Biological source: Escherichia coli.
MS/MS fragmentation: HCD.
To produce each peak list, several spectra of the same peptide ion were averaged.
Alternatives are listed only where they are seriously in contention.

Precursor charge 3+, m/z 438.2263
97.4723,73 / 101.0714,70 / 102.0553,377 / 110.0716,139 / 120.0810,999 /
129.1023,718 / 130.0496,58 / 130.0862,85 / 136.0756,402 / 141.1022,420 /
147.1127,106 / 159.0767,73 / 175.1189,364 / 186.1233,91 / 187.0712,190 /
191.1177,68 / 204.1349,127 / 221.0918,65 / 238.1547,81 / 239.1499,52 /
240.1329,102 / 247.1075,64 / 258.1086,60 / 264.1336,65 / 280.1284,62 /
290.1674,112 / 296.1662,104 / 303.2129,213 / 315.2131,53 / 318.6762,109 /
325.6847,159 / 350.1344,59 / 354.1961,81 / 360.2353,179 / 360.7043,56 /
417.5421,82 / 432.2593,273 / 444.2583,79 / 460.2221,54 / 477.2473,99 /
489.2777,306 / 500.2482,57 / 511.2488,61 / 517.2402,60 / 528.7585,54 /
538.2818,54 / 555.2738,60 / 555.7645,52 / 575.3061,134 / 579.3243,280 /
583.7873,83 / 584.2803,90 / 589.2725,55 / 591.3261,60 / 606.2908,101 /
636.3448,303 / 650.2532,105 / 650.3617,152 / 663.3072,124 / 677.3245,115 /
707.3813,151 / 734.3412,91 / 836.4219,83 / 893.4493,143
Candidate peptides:
#1 KQYGEAFEK(+57.02)R (0.45)
#2 KQYGEAFE(+57.02)KR (0.25)
#3 KQYGE(+57.02)AFEKR (0.25)
The fragments leave the site open.
Ions assigned, taking the likeliest candidate:
Q immonium 101.0714
E immonium 102.0553
b(2)-H2O 2+ 120.0810
Y immonium 136.0756
internal GE-CO 159.0767
y(1) 175.1189
internal GE 187.0712
internal YG 221.0918
b(2)-H2O 239.1499
b(2)-NH3 240.1329
internal GEA 258.1086
y(4) 2+ 318.6762
internal YGE 350.1344
y(5) 2+ 354.1961
y(2) 360.2353
b(4)-NH3 460.2221
b(4) 477.2473
y(3) 489.2777
y(8) 2+ 528.7585
y(9)-H2O 2+ 583.7873
y(9)-NH3 2+ 584.2803
b(5) 606.2908
y(4) 636.3448
b(6) 677.3245
y(5) 707.3813
y(6) 836.4219
y(7) 893.4493